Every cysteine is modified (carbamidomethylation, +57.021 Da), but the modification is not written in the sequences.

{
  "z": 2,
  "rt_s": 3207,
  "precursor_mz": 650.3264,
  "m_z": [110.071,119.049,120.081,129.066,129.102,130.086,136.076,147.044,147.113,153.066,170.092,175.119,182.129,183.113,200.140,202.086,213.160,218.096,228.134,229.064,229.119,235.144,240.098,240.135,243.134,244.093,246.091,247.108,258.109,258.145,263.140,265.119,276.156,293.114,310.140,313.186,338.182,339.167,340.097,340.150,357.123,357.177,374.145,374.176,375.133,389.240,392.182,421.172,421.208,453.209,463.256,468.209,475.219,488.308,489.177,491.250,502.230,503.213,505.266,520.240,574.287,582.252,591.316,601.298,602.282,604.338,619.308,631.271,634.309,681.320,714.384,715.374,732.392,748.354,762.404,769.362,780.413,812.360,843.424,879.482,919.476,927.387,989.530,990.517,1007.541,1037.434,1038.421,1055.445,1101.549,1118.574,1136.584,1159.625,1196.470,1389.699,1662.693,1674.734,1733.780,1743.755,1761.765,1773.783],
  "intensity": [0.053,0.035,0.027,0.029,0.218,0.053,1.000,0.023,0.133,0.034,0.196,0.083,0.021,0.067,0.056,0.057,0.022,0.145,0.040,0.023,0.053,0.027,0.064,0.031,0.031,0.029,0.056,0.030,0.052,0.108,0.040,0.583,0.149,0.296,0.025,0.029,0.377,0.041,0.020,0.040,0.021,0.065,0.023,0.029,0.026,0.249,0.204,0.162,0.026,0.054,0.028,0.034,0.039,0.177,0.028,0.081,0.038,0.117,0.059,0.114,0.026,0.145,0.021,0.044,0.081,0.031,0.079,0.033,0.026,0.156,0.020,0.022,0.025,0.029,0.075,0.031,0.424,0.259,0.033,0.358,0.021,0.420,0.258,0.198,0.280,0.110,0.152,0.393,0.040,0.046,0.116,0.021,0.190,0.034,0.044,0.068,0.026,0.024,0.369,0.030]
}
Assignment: YEQVEYVIEK
Reliability: 99%
Calculated mass: 1298.6394 Da; Precursor error: -0.9 ppm; Explained intensity: 56%; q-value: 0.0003; Observed mass: 1298.638 Da
Labelled peaks: [(129.102, "y1-H2O"), (130.086, "y1-NH3"), (136.076, "Imm-Y"), (147.113, "y1"), (200.140, "internal-QV-CO"), (213.160, "internal-VI"), (228.134, "internal-QV"), (229.119, "internal-VE"), (235.144, "internal-YV-CO"), (240.098, "internal-EQ-H2O"), (243.134, "internal-IE"), (258.109, "internal-EQ"), (258.145, "y2-H2O"), (263.140, "internal-YV"), (265.119, "a2"), (276.156, "y2"), (293.114, "b2"), (339.167, "internal-EQV-H2O"), (357.177, "internal-EQV"), (389.240, "y3"), (392.182, "internal-VEY"), (421.172, "b3"), (488.308, "y4"), (491.250, "internal-VEYV"), (502.230, "b4-H2O"), (503.213, "b4-NH3"), (505.266, "internal-EYVI"), (520.240, "b4"), (631.271, "b5-H2O"), (762.404, "y6-H2O"), (780.413, "y6"), (879.482, "y7"), (989.530, "y8-H2O"), (990.517, "y8-NH3"), (1007.541, "y8"), (1118.574, "y9-H2O"), (1136.584, "y9")]
Probably mixed in: NMQDMVEDYR (2+, m/z 650.77): y1 175.119, b2 246.091, y2 338.182, y3 453.209, b4 489.177, y4 582.252, y5 681.320, y6 812.360, y7 927.387, y8 1055.445

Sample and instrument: Digested with trypsin. The instrument was Orbitrap Exploris 480.